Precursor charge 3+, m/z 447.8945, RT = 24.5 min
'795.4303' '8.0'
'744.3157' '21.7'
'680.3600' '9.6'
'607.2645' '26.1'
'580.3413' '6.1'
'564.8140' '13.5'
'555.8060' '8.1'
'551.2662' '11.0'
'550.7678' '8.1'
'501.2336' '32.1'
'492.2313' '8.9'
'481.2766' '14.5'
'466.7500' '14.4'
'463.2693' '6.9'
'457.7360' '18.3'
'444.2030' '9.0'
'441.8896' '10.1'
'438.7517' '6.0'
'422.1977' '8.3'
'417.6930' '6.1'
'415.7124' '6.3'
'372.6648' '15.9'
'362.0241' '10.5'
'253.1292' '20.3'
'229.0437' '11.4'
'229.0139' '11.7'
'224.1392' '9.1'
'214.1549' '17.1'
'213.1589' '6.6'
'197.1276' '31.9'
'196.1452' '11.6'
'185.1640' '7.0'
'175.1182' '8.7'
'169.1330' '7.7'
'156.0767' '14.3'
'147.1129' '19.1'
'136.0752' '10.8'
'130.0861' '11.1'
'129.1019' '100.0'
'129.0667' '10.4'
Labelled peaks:
ion	m/z
y1 +K	147.1129
y3 +C[Carbamidomethyl]H	444.2030
y4 +Y	607.2645
y5 +H	744.3157
y5^2	372.6648
y6^2 +V	422.1977
y8^2 +SA	501.2336
y9^2 +V	550.7678
y1-18	129.1019
y1-17	130.0861
y8-18^2	492.2313
b2-18	224.1392
b5-18	481.2766
b6-18	580.3413
a2	214.1549
precursor-18^3	441.8896
immonium Y	136.0752
y9^2 13C	551.2662
Likeliest peptide: QIVSAVHYC[Carbamidomethyl]HK
Match confidence: high
Modified residues: carbamidomethylation on C9 | Calculated mass: 1340.6659 Da | Share of listed intensity explained: 58% | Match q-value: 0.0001 | Protein match: NUAK family SNF1-like kinase 1 (NUAK1, O60285) | Protein positions: 161-171 | Protein's organism: Homo sapiens | Measured neutral mass: 1340.662 Da

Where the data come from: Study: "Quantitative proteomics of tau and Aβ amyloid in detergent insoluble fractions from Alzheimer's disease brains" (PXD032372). Sample from Homo sapiens. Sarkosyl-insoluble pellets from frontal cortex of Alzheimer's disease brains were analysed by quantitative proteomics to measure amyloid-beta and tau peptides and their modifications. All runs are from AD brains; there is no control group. The sample: material: frontal cortex; clinical group: Alzheimer's disease. The digesting enzyme was trypsin. MS/MS on Orbitrap Eclipse, fragmentation by HCD.